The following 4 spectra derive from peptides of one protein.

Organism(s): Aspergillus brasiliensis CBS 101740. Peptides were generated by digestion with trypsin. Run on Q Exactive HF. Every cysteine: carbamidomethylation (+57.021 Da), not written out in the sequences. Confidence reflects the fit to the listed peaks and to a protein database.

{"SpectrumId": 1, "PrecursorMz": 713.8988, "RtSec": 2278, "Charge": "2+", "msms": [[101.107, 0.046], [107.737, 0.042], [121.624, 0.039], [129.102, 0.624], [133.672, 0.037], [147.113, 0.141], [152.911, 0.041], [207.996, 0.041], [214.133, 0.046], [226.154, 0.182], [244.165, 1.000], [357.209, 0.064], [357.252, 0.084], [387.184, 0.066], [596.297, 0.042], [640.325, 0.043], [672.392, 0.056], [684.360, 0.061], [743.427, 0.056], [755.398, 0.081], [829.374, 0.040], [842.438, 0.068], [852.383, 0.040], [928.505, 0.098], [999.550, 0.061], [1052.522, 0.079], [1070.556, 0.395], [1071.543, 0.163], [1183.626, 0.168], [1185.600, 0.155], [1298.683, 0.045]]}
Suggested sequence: KLDAANAASLDIPK (99%)
Matched peaks: 101.107 [a1]; 129.102 [y1-H2O]; 147.113 [y1]; 226.154 [y2-H2O]; 244.165 [y2]; 357.209 [b3]; 357.252 [y3]; 387.184 [internal-ASLD]; 596.297 [b6-NH3]; 672.392 [y6]; 684.360 [b7]; 743.427 [y7]; 755.398 [b8]; 842.438 [b9]; 928.505 [y9]; 999.550 [y10]; 1052.522 [b11-H2O]; 1070.556 [b11]; 1183.626 [b12]; 1185.600 [y12]; 1298.683 [y13]

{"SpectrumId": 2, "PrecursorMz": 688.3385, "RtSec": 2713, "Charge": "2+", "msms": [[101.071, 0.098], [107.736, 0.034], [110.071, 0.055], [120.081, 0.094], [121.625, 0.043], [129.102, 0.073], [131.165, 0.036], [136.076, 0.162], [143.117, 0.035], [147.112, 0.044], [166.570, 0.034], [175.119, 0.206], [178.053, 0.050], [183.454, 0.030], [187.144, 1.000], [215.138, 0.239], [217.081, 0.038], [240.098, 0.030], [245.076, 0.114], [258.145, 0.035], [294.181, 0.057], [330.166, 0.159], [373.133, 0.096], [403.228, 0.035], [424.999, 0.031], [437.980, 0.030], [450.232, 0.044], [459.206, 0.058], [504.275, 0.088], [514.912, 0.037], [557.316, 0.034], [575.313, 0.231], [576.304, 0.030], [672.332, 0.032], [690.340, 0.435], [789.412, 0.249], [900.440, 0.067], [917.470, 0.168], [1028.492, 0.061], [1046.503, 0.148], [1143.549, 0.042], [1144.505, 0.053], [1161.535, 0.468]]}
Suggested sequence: TLDEQVDATLDR (99%)
Matched peaks: 101.071 [Imm-Q]; 175.119 [y1]; 187.144 [a2]; 215.138 [b2]; 217.081 [internal-DE-CO]; 245.076 [internal-DE]; 330.166 [b3]; 373.133 [internal-DEQ]; 403.228 [y3]; 450.232 [y8-H2O++]; 459.206 [b4]; 504.275 [y4]; 575.313 [y5]; 672.332 [y6-H2O]; 690.340 [y6]; 789.412 [y7]; 900.440 [y8-NH3]; 917.470 [y8]; 1028.492 [y9-H2O]; 1046.503 [y9]; 1144.505 [y10-NH3]; 1161.535 [y10]

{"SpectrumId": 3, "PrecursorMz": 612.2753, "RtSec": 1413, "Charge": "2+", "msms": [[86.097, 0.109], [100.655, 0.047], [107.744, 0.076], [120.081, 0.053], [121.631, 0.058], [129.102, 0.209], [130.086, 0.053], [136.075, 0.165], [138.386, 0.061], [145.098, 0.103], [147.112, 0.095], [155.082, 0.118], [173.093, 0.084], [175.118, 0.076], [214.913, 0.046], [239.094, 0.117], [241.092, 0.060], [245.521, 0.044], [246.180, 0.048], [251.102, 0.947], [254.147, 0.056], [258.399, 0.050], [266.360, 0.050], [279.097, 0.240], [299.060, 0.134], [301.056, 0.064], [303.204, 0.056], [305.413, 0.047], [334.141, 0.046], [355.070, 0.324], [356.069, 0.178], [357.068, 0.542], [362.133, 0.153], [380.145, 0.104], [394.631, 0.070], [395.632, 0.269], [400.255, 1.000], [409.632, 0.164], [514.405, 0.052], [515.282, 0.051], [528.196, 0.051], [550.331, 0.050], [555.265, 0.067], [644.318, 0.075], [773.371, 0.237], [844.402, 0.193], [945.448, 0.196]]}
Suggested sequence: DYTAEEDPGVK (99%)
Matched peaks: 129.102 [y1-H2O]; 130.086 [y1-NH3]; 136.075 [Imm-Y]; 145.098 [internal-TA-CO]; 147.112 [y1]; 155.082 [internal-PG]; 173.093 [internal-TA]; 246.180 [y2]; 251.102 [a2]; 254.147 [internal-PGV]; 279.097 [b2]; 303.204 [y3]; 362.133 [b3-H2O]; 380.145 [b3]; 400.255 [y4]; 515.282 [y5]; 644.318 [y6]; 773.371 [y7]; 844.402 [y8]; 945.448 [y9]

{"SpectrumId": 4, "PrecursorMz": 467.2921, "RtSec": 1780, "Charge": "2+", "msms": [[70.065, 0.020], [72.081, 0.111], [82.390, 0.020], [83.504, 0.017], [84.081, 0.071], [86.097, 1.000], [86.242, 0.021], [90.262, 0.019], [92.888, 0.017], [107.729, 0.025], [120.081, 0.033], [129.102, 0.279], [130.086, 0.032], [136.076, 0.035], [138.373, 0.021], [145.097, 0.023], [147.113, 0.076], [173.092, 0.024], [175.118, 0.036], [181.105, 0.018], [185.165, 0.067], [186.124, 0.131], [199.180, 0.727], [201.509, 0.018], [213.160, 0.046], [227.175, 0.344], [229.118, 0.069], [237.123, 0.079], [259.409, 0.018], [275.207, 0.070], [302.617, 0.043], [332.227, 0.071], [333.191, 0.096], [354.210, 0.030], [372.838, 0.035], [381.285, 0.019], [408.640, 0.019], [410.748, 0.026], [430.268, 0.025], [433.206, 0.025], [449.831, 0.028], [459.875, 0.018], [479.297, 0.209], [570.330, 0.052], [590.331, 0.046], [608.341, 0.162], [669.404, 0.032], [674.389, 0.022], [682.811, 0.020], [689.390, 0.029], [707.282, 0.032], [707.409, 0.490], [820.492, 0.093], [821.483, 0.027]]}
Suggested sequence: LLVEFGKK (99%)
Matched peaks: 72.081 [Imm-V]; 84.081 [Imm-K-NH3]; 86.097 [Imm-L/I]; 120.081 [Imm-F]; 129.102 [y1-H2O]; 130.086 [y1-NH3]; 147.113 [y1]; 185.165 [internal-LV-CO]; 186.124 [internal-GK]; 199.180 [a2]; 213.160 [internal-LV]; 227.175 [b2]; 229.118 [internal-VE]; 275.207 [y2]; 332.227 [y3]; 333.191 [internal-FGK]; 354.210 [y6++]; 410.748 [y7++]; 433.206 [internal-VEFG]; 479.297 [y4]; 590.331 [y5-H2O]; 608.341 [y5]; 707.409 [y6]; 820.492 [y7]

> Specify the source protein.
Transaldolase (ASPBRDRAFT_175619, A0A1L9ULK4).

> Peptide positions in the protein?
TLDEQVDATLDR (66-77), LLVEFGKK (78-85), DYTAEEDPGVK (195-205), KLDAANAASLDIPK (263-276).

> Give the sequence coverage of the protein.
Residues covered: 45; residues in the protein: 324; coverage: 14%.